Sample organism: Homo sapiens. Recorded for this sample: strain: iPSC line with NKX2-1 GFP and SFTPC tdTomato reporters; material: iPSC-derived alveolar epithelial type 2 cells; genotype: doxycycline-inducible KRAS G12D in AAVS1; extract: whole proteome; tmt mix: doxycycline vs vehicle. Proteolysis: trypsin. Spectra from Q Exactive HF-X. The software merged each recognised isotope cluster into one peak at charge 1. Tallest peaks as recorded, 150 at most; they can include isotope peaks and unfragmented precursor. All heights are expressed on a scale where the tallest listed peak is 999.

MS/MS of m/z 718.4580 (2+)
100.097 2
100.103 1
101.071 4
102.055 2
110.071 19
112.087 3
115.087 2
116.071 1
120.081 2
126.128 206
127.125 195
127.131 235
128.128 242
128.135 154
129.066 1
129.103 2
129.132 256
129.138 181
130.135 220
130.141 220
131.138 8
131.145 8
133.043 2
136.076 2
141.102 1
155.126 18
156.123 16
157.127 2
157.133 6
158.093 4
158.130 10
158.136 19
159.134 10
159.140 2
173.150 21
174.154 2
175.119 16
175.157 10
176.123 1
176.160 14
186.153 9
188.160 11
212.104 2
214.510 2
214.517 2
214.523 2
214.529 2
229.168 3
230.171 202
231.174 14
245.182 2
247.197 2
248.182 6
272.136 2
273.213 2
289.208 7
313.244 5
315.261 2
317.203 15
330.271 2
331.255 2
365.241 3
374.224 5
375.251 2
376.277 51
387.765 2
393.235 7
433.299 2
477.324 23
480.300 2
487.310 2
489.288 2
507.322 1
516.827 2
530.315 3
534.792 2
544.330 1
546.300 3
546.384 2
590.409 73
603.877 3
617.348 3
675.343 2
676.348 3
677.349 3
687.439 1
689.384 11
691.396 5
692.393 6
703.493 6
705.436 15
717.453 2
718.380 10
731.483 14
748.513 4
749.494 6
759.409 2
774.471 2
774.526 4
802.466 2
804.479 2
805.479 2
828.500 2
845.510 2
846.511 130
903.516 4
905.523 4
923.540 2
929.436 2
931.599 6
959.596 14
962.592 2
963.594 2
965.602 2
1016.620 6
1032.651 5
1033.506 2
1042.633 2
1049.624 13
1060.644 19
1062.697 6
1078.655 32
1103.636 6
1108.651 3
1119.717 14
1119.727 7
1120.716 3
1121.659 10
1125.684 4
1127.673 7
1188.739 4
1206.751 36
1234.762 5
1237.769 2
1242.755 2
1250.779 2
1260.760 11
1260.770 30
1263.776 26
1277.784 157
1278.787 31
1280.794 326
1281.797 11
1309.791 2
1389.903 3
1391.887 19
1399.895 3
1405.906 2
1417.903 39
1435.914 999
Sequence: [TMT6plex]-SGK[TMT6plex]DLTK[TMT6plex] (confident)
Formula: C55[13C]12H117N12[15N]3O18 | Calculated mass: 1434.9015 Da | Matched intensity: 75% | Protein: Protein SET (SET, Q01105) | Protein positions: 175-181 | Residues whose order the peaks leave open: none
Peaks accounted for: 376.28: y1; 477.32: y2; 590.41: y3; 705.44: y4; 1062.70: y5; 1119.72: y6; 317.20: b1; 374.22: b2; 731.48: b3; 846.51: b4; 959.60: b5; 480.30: b5^2; 1060.64: b6; 828.50: b4-H2O; 1042.63: b6-H2O; 289.21: a1; 703.49: a3; 931.60: a5; 1032.65: a6; 1435.91: parent; 230.17: cleaved tag; 126.13: tag reporter; 127.13: tag reporter; 127.13: tag reporter; 128.13: tag reporter; 128.14: tag reporter; 129.13: tag reporter; 129.14: tag reporter; 130.14: tag reporter; 130.14: tag reporter; 131.14: tag reporter; 131.15: tag reporter; 231.17: cleaved tag iso1; 1120.72: y6 iso1